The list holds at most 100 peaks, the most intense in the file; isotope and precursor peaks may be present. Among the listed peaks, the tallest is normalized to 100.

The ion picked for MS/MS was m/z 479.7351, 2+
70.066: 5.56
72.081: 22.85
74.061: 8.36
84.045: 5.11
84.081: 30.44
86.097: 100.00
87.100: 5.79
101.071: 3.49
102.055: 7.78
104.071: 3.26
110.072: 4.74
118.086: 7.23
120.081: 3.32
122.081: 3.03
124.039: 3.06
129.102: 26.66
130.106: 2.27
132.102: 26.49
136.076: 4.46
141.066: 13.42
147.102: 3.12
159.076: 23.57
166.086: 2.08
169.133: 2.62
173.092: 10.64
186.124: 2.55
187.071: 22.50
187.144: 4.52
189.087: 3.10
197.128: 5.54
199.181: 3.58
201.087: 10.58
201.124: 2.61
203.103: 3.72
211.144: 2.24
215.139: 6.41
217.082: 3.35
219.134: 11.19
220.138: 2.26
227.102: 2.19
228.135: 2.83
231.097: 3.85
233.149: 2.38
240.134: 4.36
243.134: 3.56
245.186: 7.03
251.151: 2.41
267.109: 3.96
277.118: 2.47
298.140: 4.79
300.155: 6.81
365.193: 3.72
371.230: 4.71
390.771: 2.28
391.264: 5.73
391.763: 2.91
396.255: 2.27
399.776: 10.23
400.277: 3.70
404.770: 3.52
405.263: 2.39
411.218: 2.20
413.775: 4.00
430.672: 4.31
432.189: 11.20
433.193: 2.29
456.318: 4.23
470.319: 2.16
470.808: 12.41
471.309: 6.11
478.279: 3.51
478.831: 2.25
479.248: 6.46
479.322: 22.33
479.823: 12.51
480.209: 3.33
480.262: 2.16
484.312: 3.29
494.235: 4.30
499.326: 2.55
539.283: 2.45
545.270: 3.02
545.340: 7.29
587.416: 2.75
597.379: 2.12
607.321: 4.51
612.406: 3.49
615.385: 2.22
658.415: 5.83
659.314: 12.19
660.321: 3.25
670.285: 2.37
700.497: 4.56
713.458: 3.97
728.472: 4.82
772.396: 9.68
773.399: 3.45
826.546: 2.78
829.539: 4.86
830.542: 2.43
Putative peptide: GEINLHEF
P(correct): 95%
Other candidates: -
Elemental formula: C43H63N11O14; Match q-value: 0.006; From protein: Endoplasmic reticulum membrane-associated RNA degradation protein (ERMARD, Q5T6L9); Residues: 375-382; Protein's organism: Homo sapiens; Observed mass: 957.456 Da; Order taken from the database: G1-E2, H6-E7
Assigned peaks:
- 84.045: immonium E-H2O
- 86.097: immonium L/I
- 87.100: immonium L/I 13C
- 102.055: immonium E
- 110.072: immonium H
- 120.081: immonium F
- 159.076: a(2)
- 166.086: y(1)
- 187.071: b(2)
- 277.118: y(2)-H2O
- 300.155: b(3)
- 365.193: int. NLH
- 432.189: y(3)
- 433.193: y(3) 13C
- 478.279: int. INLH
- 494.235: int. NLHE
- 545.270: y(4)
- 659.314: y(5)
- 660.321: y(5) 13C
- 772.396: y(6)
- 773.399: y(6) 13C
Probably co-isolated: KEIKLTLL, 2+, precursor 479.32. Ions: y(1) 132.102, y(2) 245.186, b(3) 371.230, b(4) 499.326, y(5) 587.416, b(5) 612.406, y(6) 700.497, b(6) 713.458, y(7) 829.539

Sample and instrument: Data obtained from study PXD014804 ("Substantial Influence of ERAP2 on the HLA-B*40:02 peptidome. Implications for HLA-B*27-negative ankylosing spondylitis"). Source species: Homo sapiens. The sample: strain: HMy2.C1R transfected with HLA-B*40:02; material: B lymphoblastoid cells; extract: HLA class I-bound peptides (W6/32 immunoaffinity, acid elution). Proteolytic digestion was not part of the sample preparation. Acquisition: HCD on Q Exactive.